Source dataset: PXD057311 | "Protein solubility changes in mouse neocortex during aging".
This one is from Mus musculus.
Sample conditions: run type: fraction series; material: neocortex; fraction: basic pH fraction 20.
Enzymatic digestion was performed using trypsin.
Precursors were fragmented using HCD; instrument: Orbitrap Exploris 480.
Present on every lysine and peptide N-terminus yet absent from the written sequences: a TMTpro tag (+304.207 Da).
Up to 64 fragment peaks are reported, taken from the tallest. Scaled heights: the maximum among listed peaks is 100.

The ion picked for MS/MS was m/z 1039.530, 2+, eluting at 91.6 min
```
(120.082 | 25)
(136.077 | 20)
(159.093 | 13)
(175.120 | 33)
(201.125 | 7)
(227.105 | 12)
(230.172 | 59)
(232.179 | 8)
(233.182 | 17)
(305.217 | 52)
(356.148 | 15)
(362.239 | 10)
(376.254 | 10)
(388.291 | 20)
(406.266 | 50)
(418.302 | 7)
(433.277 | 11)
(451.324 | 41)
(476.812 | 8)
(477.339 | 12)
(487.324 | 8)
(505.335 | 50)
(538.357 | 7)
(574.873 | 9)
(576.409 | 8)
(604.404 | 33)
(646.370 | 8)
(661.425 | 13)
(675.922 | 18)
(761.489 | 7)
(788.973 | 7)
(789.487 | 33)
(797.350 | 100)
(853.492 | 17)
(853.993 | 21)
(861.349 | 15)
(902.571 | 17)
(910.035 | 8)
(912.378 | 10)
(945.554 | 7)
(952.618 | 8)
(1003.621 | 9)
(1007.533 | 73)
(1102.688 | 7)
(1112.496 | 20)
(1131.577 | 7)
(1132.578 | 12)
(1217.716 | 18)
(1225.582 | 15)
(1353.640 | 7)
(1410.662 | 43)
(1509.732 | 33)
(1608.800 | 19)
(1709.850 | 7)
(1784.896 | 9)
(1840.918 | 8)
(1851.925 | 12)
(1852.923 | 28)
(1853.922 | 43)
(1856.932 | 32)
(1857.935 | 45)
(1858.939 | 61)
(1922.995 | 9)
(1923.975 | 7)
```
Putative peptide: TVVGQITVDMM[Oxidation]YGGMR
Confidence: 35%
Could also be: TVVGQITVDMMYGGM[Oxidation]R (35%); TVVGQITVDM[Oxidation]MYGGMR (30%)
Localization is not certain.
Precursor neutral mass: 2077.045 Da
Peaks accounted for (first sequence): 175.120 = y1+; 861.349 = y7+; 406.266 = b1+; 505.335 = b2+; 604.404 = b3+; 661.425 = b4+; 789.487 = b5+; 902.571 = b6+; 1003.621 = b7+; 1102.688 = b8+; 1217.716 = b9+; 797.350 = y7-CH4SO+; 912.378 = y8-CH4SO+; 1112.496 = y10-CH4SO+; 1225.582 = y11-CH4SO+; 1353.640 = y12-CH4SO+; 1410.662 = y13-CH4SO+; 1509.732 = y14-CH4SO+; 1608.800 = y15-CH4SO+; 487.324 = b2-H2O+; 477.339 = a2+; 576.409 = a3+; 761.489 = a5+; 1007.533 = prec-CH4SO++; 136.077 = imm Y; 305.217 = intact tag